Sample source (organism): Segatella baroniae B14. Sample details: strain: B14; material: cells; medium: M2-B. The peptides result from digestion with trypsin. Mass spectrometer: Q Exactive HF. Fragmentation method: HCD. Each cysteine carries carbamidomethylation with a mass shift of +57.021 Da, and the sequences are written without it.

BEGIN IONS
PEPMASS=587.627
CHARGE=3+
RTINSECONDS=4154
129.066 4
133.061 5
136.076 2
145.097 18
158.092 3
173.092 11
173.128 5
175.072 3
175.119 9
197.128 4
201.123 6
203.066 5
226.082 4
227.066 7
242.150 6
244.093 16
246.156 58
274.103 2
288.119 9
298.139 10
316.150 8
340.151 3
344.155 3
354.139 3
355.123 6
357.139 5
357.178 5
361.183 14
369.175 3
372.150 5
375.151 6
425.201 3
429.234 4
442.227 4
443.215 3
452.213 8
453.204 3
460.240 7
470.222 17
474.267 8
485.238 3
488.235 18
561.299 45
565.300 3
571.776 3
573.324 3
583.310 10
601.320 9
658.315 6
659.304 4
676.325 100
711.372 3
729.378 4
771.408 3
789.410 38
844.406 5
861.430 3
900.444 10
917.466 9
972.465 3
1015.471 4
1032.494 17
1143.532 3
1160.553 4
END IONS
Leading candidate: TADSLLQDQIDSLDAR
Certainty: 0.99
Also possible: none
PTMs: none | Elemental formula: C72H121N21O30 | Cleavages seen: 14 of 15 | From protein: Putative lipoprotein (PBR_1964, D8DWD4) | Protein positions: 143-158 | Neutral mass: 1759.859 Da | Residues whose order the peaks leave open: T1-A2
Assignments: 145.097 = a2, 158.092 = y1-NH3, 173.092 = b2, 173.128 = internal SL-CO, 175.072 = internal DS-CO, 175.119 = y1, 201.123 = internal SL, 203.066 = internal DS, 242.150 = internal LQ, 244.093 = internal QD, 246.156 = y2, 274.103 = internal ADS, 288.119 = b3, 298.139 = internal DSL-H2O, 316.150 = internal DSL, 344.155 = y3-NH3, 357.139 = b4-H2O, 357.178 = internal LQD, 361.183 = y3, 372.150 = internal QDQ, 375.151 = b4, 429.234 = internal DSLL, 460.240 = a5, 470.222 = b5-H2O, 474.267 = y4, 485.238 = internal LQDQ, 488.235 = b5, 561.299 = y5, 571.776 = y10-H2O^2, 573.324 = a6, 583.310 = b6-H2O, 601.320 = b6, 658.315 = y6-H2O, 659.304 = y6-NH3, 676.325 = y6, 711.372 = b7-H2O, 729.378 = b7, 789.410 = y7, 844.406 = b8, 900.444 = y8-NH3, 917.466 = y8, 972.465 = b9, 1015.471 = y9-NH3, 1032.494 = y9, 1143.532 = y10-NH3, 1160.553 = y10